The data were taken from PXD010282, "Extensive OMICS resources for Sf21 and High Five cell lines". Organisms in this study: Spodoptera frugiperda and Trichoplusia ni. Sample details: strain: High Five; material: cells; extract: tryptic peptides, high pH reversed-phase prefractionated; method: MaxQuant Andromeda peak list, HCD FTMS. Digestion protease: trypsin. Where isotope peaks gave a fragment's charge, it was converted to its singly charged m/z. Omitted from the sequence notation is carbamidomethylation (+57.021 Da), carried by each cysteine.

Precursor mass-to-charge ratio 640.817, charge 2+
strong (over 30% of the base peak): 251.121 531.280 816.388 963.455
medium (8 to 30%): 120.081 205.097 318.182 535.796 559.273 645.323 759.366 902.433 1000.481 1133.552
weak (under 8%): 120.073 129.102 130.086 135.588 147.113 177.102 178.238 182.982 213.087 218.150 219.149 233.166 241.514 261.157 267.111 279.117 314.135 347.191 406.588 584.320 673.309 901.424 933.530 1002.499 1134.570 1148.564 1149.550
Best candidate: FGIFGNNPSEAK - high, 99%
Formula: C58H85N15O18
Calculated mass: 1279.6197 Da
Bonds covered: 10 of 11
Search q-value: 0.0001
Taxon: Trichoplusia ni
Stretches of unproven order: P8-S9
Peak annotations: 120.081 (immonium F) | 129.102 (y1-H2O) | 130.086 (y1-NH3) | 147.113 (y1) | 177.102 (a2) | 205.097 (b2) | 218.150 (y2) | 314.135 (internal PSE) | 318.182 (b3) | 347.191 (y3) | 531.280 (y5) | 645.323 (y6) | 759.366 (y7) | 816.388 (y8) | 963.455 (y9) | 1133.552 (y11)